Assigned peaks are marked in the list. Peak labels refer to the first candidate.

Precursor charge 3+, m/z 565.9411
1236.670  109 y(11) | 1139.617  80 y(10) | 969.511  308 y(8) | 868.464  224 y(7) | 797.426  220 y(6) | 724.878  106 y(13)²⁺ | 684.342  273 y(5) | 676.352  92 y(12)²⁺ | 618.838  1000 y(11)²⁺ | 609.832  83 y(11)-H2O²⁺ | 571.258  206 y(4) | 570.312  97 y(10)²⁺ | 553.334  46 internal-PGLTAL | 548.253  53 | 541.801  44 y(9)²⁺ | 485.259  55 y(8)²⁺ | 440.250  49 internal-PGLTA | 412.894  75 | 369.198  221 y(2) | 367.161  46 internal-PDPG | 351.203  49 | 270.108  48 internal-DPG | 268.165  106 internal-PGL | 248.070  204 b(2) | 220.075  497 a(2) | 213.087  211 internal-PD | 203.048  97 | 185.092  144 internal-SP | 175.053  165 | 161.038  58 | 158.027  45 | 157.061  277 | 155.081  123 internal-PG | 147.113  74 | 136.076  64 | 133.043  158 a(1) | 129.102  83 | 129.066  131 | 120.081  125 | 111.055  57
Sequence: C[Carbamidomethyl]SPDPGLTALLSDH[Carbamidomethyl]R
Assignment confidence: favoured, 75%
Could also be: n/a

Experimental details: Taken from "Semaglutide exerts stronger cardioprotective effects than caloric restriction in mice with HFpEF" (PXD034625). The sample analysed here came from Mus musculus. Experimental condition: material: blood plasma. Digest: trypsin. Tandem mass spectra were obtained by HCD.